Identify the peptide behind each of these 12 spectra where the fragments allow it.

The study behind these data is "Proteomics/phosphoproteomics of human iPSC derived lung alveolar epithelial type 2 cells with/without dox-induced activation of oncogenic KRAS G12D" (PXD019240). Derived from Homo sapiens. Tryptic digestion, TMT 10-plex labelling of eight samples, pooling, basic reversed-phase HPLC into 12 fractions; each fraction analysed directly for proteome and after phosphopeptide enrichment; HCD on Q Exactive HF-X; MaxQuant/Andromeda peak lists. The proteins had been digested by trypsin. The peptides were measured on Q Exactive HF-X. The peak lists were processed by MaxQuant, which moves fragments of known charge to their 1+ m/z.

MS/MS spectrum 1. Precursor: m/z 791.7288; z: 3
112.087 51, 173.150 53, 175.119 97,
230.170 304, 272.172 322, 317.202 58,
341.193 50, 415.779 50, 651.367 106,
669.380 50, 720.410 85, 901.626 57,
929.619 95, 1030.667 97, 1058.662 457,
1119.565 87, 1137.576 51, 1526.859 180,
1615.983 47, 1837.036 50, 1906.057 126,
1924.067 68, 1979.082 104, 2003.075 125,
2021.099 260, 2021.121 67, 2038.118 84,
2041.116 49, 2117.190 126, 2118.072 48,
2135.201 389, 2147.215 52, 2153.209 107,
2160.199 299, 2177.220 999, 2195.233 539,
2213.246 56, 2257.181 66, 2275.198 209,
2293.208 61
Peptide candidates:
1. [TMT6plex]-SVGK[TMT6plex]VEPSSQS[Phospho]PGRS[Phospho]PR: toss-up
2. [TMT6plex]-SVGK[TMT6plex]VEPS[Phospho]SQSPGRS[Phospho]PR: long shot
3. [TMT6plex]-SVGK[TMT6plex]VEPSS[Phospho]QSPGRS[Phospho]PR: long shot
Taxon: Homo sapiens | Measured neutral mass: 2372.165 Da
Explained peaks for the first candidate:
ion	m/z
imm(R-NH3)	112.087
y1	175.119
tag ion	230.170
y2	272.172
b1	317.202
y3-H3PO4	341.193
b4^2	415.779
y6-H3PO4	651.367
b10-H2O^2	720.410
a5	901.626
b5	929.619
a6	1030.667
b6	1058.662
b11-H3PO4	1526.859
b14-H3PO4	1837.036

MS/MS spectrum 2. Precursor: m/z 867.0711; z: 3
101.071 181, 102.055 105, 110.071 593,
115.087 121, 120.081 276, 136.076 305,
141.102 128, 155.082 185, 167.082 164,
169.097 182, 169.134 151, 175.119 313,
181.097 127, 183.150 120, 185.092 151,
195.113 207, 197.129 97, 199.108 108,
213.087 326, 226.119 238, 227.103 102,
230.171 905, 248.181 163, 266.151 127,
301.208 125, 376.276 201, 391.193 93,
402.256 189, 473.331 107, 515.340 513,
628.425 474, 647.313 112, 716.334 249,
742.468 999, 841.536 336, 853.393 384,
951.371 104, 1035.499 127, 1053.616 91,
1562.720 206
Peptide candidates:
1. [TMT6plex]-ATLLNVPDLS[Phospho]DSIHS[Phospho]ANASER: toss-up
2. [TMT6plex]-ATLLNVPDLSDS[Phospho]IHS[Phospho]ANASER: toss-up
Taxon: Homo sapiens | Measured neutral mass: 2598.191 Da
Explained peaks for the first candidate:
ion	m/z
imm(E)	102.055
imm(H)	110.071
internal-VP-CO	169.134
y1	175.119
internal-PD-CO	185.092
internal-VP	197.129
internal-PD	213.087
tag ion	230.171
b1	301.208
y3	391.193
b2	402.256
b3	515.340
b4	628.425
y6	647.313
y7-H3PO4	716.334
b5	742.468
b6	841.536
y8-H3PO4	853.393
y8	951.371
b8	1053.616

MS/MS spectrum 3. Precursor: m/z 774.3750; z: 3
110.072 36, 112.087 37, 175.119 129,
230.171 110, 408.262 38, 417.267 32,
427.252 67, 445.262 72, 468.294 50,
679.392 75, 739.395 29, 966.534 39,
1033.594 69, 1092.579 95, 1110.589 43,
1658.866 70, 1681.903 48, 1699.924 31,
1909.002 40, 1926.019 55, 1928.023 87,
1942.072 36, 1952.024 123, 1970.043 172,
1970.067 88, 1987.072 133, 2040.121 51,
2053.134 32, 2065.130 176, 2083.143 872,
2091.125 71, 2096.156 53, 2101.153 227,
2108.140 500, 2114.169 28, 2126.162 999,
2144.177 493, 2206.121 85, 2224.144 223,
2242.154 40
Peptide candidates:
1. [TMT6plex]-GGTPAGS[Phospho]ARGS[Phospho]PTRPNPPVR: toss-up
2. [TMT6plex]-GGT[Phospho]PAGSARGS[Phospho]PTRPNPPVR: long shot
3. [TMT6plex]-GGTPAGS[Phospho]ARGSPT[Phospho]RPNPPVR: long shot
4. [TMT6plex]-GGTPAGSARGS[Phospho]PT[Phospho]RPNPPVR: long shot
Taxon: Homo sapiens | Measured neutral mass: 2320.103 Da
Explained peaks for the first candidate:
ion	m/z
imm(R-NH3)	112.087
y1	175.119
tag ion	230.171
a3	417.267
b3-H2O	427.252
b3	445.262
y4	468.294
y6	679.392
b7-H3PO4	739.395
b9-H3PO4	966.534
y9	1033.594

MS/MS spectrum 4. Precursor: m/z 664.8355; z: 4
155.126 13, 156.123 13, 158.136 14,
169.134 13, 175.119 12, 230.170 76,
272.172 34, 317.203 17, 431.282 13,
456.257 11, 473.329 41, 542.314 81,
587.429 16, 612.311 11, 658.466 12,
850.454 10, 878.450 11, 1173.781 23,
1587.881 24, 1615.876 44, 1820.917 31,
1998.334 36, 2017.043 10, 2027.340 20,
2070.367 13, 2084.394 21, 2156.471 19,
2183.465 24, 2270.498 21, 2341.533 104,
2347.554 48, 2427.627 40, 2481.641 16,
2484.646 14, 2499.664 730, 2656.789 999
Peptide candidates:
1. [TMT6plex]-SPQPVPSPRPQSQPPHSS[Phospho]PSPR: likely
2. [TMT6plex]-SPQPVPSPRPQSQPPHS[Phospho]SPSPR: long shot
Taxon: Homo sapiens | Measured neutral mass: 2655.313 Da
Explained peaks for the first candidate:
ion	m/z
y1	175.119
tag ion	230.170
y2	272.172
b1	317.203
y4	456.257
b3	542.314
y6-H3PO4	612.311
a13	1587.881
b13	1615.876
y17-H3PO4	1820.917
b17-NH3	2017.043

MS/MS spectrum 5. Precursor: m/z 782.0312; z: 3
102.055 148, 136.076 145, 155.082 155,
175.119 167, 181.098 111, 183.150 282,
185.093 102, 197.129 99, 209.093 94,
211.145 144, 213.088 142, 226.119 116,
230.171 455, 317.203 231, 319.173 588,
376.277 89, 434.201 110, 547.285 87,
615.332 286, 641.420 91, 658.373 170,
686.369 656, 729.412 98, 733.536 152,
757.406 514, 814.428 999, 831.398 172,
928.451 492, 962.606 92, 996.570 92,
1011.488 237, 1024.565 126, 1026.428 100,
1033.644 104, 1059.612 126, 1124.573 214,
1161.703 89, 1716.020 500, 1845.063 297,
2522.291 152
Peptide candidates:
1. [TMT6plex]-SPSGGAAGPLLT[Phospho]PSQS[Phospho]LDGSR: likely
2. [TMT6plex]-SPSGGAAGPLLT[Phospho]PS[Phospho]QSLDGSR: long shot
Taxon: Homo sapiens | Measured neutral mass: 2343.072 Da
Explained peaks for the first candidate:
ion	m/z
internal-GP	155.082
y1	175.119
internal-PL-CO	183.150
internal-PS	185.093
y4-NH3^2	209.093
internal-PL	211.145
internal-AGP	226.119
tag ion	230.171
b1	317.203
y3	319.173
y4	434.201
y5	547.285
b5	615.332
a6	658.373
b6	686.369
a7	729.412
b7	757.406
b8	814.428
y8-H3PO4	831.398
y9-H3PO4	928.451
a10	996.570
b10	1024.565
y9	1026.428

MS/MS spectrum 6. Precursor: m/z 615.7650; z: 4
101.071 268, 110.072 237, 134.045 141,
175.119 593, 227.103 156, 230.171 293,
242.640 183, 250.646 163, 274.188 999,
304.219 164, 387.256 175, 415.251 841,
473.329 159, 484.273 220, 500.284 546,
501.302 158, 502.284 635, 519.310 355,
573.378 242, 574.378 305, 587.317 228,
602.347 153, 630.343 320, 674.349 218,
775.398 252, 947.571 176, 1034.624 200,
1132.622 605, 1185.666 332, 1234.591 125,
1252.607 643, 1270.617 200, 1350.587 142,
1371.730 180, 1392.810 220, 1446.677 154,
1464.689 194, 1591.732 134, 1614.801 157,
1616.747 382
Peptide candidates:
1. [TMT6plex]-GQSQTS[Phospho]PDHRS[Phospho]DTSSPEVR: likely
2. [TMT6plex]-GQSQT[Phospho]SPDHRS[Phospho]DTSSPEVR: long shot
3. [TMT6plex]-GQSQT[Phospho]S[Phospho]PDHRSDTSSPEVR: long shot
Taxon: Homo sapiens | Measured neutral mass: 2459.031 Da
Explained peaks for the first candidate:
ion	m/z
imm(Q)	101.071
imm(H)	110.072
y1	175.119
internal-PE	227.103
tag ion	230.171
y4^2	250.646
y2	274.188
a2	387.256
b2	415.251
b3-H2O	484.273
y4	500.284
b3	502.284
y5	587.317
a4	602.347
b4	630.343
y6	674.349
y7	775.398
y11-H3PO4	1252.607
y11	1350.587
y13-H3PO4	1464.689

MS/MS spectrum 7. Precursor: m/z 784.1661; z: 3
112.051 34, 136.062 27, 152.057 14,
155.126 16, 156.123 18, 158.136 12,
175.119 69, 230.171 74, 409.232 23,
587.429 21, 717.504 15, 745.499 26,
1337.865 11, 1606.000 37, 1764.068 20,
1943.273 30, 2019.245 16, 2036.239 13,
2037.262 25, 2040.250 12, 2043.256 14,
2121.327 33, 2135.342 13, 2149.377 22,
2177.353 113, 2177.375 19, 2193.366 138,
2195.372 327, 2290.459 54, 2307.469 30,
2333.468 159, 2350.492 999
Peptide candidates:
1. [TMT6plex]-K[TMT6plex]SAPATGGVK[TMT6plex]K[TMT6plex]PHR: very likely
Formula: C94[13C]16H188N26[15N]4O25 | Calculated monoisotopic mass: 2349.4780 Da | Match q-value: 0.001 | Measured neutral mass: 2349.476 Da
Explained peaks:
ion	m/z
y1	175.119
tag ion	230.171
y3	409.232
b1	587.429
a3	717.504
b3	745.499
y11	1606.000
y13	1764.068
prec	2350.492

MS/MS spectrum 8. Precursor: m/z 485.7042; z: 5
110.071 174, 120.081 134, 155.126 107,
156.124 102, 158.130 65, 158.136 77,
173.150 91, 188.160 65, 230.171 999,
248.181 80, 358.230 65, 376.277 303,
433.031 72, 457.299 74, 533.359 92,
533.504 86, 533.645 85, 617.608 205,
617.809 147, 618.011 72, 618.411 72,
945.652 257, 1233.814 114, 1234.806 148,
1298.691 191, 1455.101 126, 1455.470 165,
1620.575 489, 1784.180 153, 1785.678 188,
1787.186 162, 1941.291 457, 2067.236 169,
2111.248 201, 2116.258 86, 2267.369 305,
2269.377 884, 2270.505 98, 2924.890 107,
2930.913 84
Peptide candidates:
1. [TMT6plex]-QVFNK[TMT6plex]DK[TMT6plex]TFRPK[TMT6plex]: very likely
Formula: C101[13C]16H190N24[15N]4O26 | Calculated monoisotopic mass: 2423.4824 Da | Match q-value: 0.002 | Measured neutral mass: 2423.485 Da
Explained peaks:
ion	m/z
imm(F)	120.081
tag ion	230.171
b1	358.230
y1	376.277
b2	457.299
y6	1234.806

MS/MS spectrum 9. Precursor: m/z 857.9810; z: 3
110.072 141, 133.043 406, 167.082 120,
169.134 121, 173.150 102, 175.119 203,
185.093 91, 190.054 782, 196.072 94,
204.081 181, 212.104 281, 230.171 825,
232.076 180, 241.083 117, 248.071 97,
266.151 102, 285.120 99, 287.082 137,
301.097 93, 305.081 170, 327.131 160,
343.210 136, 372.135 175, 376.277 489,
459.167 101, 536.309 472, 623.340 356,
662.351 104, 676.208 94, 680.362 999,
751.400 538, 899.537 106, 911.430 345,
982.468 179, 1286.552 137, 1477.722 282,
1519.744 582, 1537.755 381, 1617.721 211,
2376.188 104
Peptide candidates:
1. [Acetyl]-M[Oxidation]DPNC[Carbamidomethyl]SC[Carbamidomethyl]S[Phospho]PVGSC[Carbamidomethyl]AC[Carbamidomethyl]AGSC[Carbamidomethyl]K[TMT6plex]: likely
2. [Acetyl]-M[Oxidation]DPNC[Carbamidomethyl]S[Phospho]C[Carbamidomethyl]SPVGSC[Carbamidomethyl]AC[Carbamidomethyl]AGSC[Carbamidomethyl]K[TMT6plex]: long shot
Taxon: Homo sapiens | Measured neutral mass: 2570.921 Da
Explained peaks for the first candidate:
ion	m/z
imm(C(cam))	133.043
b1	190.054
internal-C[Carbamidomethyl]A-CO	204.081
internal-PN	212.104
tag ion	230.171
internal-C[Carbamidomethyl]A	232.076
b2-CH4SO	241.083
internal-C[Carbamidomethyl]S	248.071
b2	305.081
internal-DPN	327.131
internal-PNC[Carbamidomethyl]	372.135
y1	376.277
internal-PNC[Carbamidomethyl]S	459.167
y2	536.309
y3	623.340
y4-H2O	662.351
b5	676.208
y4	680.362
y5	751.400
y6	911.430
y7	982.468
y10	1286.552

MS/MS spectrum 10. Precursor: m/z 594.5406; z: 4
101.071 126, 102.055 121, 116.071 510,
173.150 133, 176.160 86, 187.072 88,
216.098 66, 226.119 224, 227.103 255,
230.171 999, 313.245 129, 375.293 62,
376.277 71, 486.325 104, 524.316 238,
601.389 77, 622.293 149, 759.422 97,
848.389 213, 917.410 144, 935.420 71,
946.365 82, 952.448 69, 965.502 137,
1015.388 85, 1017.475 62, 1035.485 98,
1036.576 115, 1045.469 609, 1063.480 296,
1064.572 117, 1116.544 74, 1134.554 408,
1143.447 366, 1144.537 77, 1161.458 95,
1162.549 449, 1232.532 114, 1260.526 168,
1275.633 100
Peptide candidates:
1. [TMT6plex]-S[Phospho]RS[Phospho]PESQVIGENTK[TMT6plex]QP: near certain
Formula: C88[13C]8H163N25[15N]2O38P2 | Calculated monoisotopic mass: 2374.1337 Da | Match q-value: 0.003 | Taxon: Homo sapiens | Measured neutral mass: 2374.133 Da
Explained peaks:
ion	m/z
imm(Q)	101.071
imm(E)	102.055
y1	116.071
y2-H2O	226.119
y2-NH3	227.103
tag ion	230.171
y3	601.389
b3-H3PO4	622.293
b5-H3PO4	848.389
b6-H3PO4	935.420
b5	946.365
b6-H2O	1015.388
b7-H3PO4	1063.480
b7-H2O	1143.447
b7	1161.458
b8-H3PO4	1162.549
a8	1232.532
b8	1260.526
b9-H3PO4	1275.633

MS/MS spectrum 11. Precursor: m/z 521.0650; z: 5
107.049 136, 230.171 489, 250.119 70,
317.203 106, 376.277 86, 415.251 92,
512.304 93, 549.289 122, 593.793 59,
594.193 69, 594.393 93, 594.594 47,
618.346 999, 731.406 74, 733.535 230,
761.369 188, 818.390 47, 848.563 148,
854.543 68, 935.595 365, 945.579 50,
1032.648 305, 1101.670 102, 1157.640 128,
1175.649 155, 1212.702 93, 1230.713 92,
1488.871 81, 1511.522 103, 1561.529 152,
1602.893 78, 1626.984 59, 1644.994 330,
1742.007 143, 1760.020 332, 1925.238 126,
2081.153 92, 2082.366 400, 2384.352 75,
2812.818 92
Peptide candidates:
1. [TMT6plex]-SYS[Phospho]PDGK[TMT6plex]ES[Phospho]PSDK[TMT6plex]K[TMT6plex]: near certain
Formula: C96[13C]16H183N21[15N]4O40P2 | Calculated monoisotopic mass: 2600.2948 Da | Taxon: Homo sapiens | Measured neutral mass: 2600.289 Da
Explained peaks:
ion	m/z
tag ion	230.171
b1	317.203
y1	376.277
b3-H3PO4	549.289
y2	733.535
b5-H3PO4	761.369
b6-H3PO4	818.390
y3	848.563
y4	935.595
y5	1032.648
y6-H3PO4	1101.670
b7-H3PO4	1175.649
y7-H3PO4	1230.713
y9-H3PO4	1644.994
y10-H3PO4	1760.020

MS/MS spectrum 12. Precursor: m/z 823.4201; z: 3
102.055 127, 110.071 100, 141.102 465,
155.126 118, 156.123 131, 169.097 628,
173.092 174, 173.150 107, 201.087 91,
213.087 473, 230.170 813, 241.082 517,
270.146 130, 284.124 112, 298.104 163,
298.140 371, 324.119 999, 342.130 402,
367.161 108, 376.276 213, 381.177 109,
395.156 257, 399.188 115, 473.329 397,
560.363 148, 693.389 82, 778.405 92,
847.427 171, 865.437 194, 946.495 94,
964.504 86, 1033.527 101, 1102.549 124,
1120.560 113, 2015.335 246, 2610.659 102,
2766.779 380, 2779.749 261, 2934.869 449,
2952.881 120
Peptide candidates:
1. [TMT6plex]-ST[Phospho]PSHGSVSSLNSTGSLSPK[TMT6plex]: toss-up
2. [TMT6plex]-STPS[Phospho]HGSVSSLNSTGSLSPK[TMT6plex]: long shot
3. [TMT6plex]-S[Phospho]TPSHGSVSSLNSTGSLSPK[TMT6plex]: long shot
Taxon: Homo sapiens | Measured neutral mass: 2467.238 Da
Explained peaks for the first candidate:
ion	m/z
imm(H)	110.071
tag ion	230.170
y1	376.276
y2	473.329
y3	560.363
b6-H3PO4	778.405
b7-H3PO4	865.437
b8-H3PO4	964.504